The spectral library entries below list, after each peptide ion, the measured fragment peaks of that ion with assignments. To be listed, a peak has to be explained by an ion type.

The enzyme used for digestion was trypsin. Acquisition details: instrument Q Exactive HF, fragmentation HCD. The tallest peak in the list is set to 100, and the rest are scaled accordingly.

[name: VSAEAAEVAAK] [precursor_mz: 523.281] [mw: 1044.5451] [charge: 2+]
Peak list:
102.056	17 (immonium E)
129.103	35 (y(1)-H2O)
130.086	16 (y(1)-NH3)
131.082	35 (internal SA-CO)
143.082	8 (internal AA)
147.113	32 (y(1))
159.077	40 (internal SA)
159.113	100 (a(2))
169.097	71 (b(2)-H2O)
173.092	36 (internal AE-CO)
187.108	76 (b(2))
200.139	10 (y(2)-H2O)
201.087	54 (internal AE)
218.150	27 (y(2))
240.134	50 (b(3)-H2O)
258.145	10 (b(3))
272.124	32 (internal AEA)
288.119	23 (internal SAE)
289.187	42 (y(3))
300.155	14 (internal AEV)
343.162	8 (internal AEAA)
359.156	12 (internal SAEA)
371.193	15 (internal AAEV)
388.256	41 (y(4))
517.299	23 (y(5))
588.335	50 (y(6))
659.373	99 (y(7))
770.403	10 (y(8)-H2O)
788.416	56 (y(8))
859.452	75 (y(9))
928.471	6 (y(10)-H2O)
946.485	62 (y(10))
Reliability: 99%

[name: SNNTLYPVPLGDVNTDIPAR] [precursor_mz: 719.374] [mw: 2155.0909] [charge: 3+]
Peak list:
136.076	100 (immonium Y)
175.119	10 (y(1))
268.166	4 (internal PLG)
277.155	5 (y(5)-H2O++)
343.208	18 (y(3))
383.193	5 (internal PLGD)
417.174	4 (b(4))
456.292	22 (y(4))
530.259	3 (b(5))
571.318	9 (y(5))
634.337	4 (y(12)++)
672.365	3 (y(6))
675.312	4 (b(6)-H2O)
693.320	5 (b(6))
786.411	17 (y(7))
885.475	4 (y(8))
1000.510	3 (y(9))
1057.524	14 (y(10))
1267.657	9 (y(12))
Reliability: 99%